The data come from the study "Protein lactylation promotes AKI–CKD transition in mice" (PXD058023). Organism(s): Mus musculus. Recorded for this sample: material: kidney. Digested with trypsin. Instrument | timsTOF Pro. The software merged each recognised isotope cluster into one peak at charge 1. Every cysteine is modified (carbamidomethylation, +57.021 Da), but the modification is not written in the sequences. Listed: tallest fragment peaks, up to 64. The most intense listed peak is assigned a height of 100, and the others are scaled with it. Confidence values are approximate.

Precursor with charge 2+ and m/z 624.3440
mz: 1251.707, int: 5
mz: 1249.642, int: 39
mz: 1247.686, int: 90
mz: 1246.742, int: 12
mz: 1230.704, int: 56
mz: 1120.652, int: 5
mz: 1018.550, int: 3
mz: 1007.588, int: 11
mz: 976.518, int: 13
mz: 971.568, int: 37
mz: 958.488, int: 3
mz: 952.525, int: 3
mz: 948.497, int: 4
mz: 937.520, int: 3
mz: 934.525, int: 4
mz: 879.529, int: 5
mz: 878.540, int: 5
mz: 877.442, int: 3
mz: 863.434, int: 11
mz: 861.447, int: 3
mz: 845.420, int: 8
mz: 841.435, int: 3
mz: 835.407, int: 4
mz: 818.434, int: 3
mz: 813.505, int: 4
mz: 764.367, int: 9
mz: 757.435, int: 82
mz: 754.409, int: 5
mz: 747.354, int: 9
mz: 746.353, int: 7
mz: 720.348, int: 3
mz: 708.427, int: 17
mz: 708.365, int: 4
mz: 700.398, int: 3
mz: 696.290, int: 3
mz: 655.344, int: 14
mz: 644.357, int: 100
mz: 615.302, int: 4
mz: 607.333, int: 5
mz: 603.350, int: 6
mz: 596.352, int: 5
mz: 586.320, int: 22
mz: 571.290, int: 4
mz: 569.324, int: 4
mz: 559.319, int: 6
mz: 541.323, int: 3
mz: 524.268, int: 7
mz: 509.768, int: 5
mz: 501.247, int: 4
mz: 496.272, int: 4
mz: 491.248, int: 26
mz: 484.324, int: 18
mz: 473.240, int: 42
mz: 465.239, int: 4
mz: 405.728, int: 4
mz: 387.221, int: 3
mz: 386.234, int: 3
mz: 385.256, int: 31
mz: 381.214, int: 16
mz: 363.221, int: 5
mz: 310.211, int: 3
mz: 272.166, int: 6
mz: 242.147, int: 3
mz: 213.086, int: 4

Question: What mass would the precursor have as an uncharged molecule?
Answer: 1246.673 Da; that is (m/z − 1.00728) times 2.

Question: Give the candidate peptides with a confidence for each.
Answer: EFK(hib)LCVIPR
ID confidence: highly likely, 90%

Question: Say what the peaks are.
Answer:
internal VIP 310.21
y3 385.26
b3-18 473.24
y4 484.32
b3 491.25
b4-18 586.32
y5 644.36
b5-18 746.35
y6 757.44
b5 764.37
b6-18 845.42
b6 863.43
y7 971.57
b7 976.52
parent 1247.69

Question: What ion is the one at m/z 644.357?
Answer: The ion observed at m/z 644.357 is y5. It represents the last 5 residues (CVIPR), charge 1+.

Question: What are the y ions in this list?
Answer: y3, y4, y5, y6 and y7.

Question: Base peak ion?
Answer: The annotation at m/z 644.357 is y5, which stands for the last 5 residues (CVIPR), charge 1+.

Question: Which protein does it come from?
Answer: Cytochrome P450 2E1 (Cyp2e1, Q05421), residues 484 to 492.